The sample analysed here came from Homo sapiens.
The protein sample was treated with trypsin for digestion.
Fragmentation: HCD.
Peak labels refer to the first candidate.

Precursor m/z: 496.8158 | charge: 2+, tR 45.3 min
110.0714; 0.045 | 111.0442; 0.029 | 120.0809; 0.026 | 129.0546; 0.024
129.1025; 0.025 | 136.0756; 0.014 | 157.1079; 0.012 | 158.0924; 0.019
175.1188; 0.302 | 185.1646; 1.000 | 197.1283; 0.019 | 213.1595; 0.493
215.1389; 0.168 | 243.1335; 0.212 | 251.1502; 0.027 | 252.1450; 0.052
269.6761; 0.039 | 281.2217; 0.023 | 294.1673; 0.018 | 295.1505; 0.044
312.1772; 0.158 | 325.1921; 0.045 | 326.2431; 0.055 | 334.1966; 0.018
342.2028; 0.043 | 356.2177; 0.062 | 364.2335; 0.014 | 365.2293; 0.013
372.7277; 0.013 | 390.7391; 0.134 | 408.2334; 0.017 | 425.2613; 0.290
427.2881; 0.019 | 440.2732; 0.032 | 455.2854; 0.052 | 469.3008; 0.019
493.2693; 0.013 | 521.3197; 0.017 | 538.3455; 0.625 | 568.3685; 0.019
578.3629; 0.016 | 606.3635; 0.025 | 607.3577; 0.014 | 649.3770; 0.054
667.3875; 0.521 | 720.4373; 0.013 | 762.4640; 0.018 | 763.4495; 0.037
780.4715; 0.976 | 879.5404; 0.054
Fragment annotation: immonium H (110.0714), y(1)-H2O (157.1079), y(1)-NH3 (158.0924), y(1) (175.1188), a(2) (185.1646), b(2) (213.1595), int LE-CO (215.1389), int LE (243.1335), int IH (251.1502), y(4) 2+ (269.6761), y(2)-H2O (294.1673), y(2)-NH3 (295.1505), y(2) (312.1772), y(5)-H2O 2+ (325.1921), b(3) (326.2431), y(5) 2+ (334.1966), int VLE (342.2028), int LEI (356.2177), int IIH (364.2335), y(6) 2+ (390.7391), y(3)-NH3 (408.2334), y(3) (425.2613), a(4) (427.2881), y(7) 2+ (440.2732), b(4) (455.2854), int LEII (469.3008), y(4)-NH3 (521.3197), y(4) (538.3455), b(5) (568.3685), y(5)-H2O (649.3770), y(5) (667.3875), y(6)-H2O (762.4640), y(6)-NH3 (763.4495), y(6) (780.4715), y(7) (879.5404)
Possible identities:
* LVLEIIHR 99%
PTMs: none
Formula: C46H81N13O11
Share of listed intensity explained: 95%
Backbone bonds with an ion: 7 of 7
Source protein: Transformation/transcription domain-associated protein (TRRAP, Q9Y4A5)
Residues: 92-99
Taxon: Homo sapiens
Residues the ladder does not order: none